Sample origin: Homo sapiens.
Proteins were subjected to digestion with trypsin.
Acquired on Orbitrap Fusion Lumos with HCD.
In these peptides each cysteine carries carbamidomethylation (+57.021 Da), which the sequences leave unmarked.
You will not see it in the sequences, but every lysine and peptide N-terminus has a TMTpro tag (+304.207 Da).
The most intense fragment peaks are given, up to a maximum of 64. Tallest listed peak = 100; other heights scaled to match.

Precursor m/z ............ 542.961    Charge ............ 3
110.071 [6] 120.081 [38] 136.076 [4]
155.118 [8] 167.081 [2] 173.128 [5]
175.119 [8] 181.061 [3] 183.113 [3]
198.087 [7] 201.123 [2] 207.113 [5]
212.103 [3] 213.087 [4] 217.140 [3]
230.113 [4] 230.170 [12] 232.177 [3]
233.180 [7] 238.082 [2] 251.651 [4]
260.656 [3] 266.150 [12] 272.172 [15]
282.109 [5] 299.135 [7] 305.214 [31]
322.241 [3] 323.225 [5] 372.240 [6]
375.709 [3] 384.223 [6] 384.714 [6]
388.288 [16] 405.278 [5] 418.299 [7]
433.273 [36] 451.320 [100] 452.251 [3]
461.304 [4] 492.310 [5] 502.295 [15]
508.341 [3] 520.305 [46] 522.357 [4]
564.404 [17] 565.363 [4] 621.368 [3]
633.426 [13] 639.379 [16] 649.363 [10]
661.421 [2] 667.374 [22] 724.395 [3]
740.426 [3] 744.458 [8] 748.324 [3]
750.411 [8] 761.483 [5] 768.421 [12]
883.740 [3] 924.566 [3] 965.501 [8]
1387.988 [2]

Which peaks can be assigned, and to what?
mz,ion
451.320,y_1
564.404,y_2
433.273,b_1
520.305,b_2
667.374,b_3
768.421,b_4
633.426,y_3-H3PO4
761.483,y_4-H3PO4
502.295,b_2-H2O
649.363,b_3-H2O
750.411,b_4-H2O
965.501,b_6-H3PO4
405.278,a_1
492.310,a_2
639.379,a_3
740.426,a_4
212.103,internal TQ-H2O
230.113,internal TQ
120.081,imm F
305.214,cleaved tag

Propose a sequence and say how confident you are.
QSFTQS[+79.9663]LK
P(correct): 99%

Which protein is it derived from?
Kinesin-like protein KIF13A (KIF13A, Q9H1H9), residues 1282 to 1289.